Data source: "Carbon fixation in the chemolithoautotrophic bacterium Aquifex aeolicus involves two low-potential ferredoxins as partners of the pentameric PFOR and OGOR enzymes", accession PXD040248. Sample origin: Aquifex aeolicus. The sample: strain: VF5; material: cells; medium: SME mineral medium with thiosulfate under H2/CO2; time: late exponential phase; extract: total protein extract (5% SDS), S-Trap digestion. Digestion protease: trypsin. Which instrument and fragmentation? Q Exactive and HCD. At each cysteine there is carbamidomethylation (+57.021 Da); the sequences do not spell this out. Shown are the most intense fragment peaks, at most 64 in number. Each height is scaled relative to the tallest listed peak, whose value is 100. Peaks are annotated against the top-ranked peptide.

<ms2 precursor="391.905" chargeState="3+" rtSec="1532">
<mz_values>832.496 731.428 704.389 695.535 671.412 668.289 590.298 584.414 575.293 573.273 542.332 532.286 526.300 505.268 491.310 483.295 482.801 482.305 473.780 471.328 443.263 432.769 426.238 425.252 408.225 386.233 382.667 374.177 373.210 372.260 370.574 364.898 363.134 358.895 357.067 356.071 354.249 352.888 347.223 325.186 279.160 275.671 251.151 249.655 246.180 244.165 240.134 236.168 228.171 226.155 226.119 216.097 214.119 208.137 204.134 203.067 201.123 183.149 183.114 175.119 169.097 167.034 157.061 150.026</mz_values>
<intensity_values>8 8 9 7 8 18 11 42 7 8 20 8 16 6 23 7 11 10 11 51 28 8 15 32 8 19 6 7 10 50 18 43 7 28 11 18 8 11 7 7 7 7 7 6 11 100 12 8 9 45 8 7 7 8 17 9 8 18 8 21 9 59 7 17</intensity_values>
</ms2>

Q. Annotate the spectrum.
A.
244.165 → y2
471.328 → y4
372.260 → y3
226.155 → y2-H2O
584.414 → y5
425.252 → b4-H2O
443.263 → b4
386.233 → precursor-NH3+++
370.574 → precursor-CH4SO+++
526.300 → b5-CH4SO
426.238 → b4-NH3
590.298 → b5
228.171 → b2
573.273 → b5-NH3
236.168 → y4++
354.249 → y3-H2O
832.496 → y7
325.186 → b3-NH3
363.134 → NTM[Oxidation] internal

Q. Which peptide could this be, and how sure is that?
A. KVNTM[Oxidation]IVKPK 99%

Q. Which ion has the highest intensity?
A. m/z 244.165 corresponds to y2, i.e. the last 2 residues (PK), charge 1+.

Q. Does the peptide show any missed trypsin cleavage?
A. missed=1; after K1.

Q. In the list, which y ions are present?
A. y2, y3, y4, y5 and y7.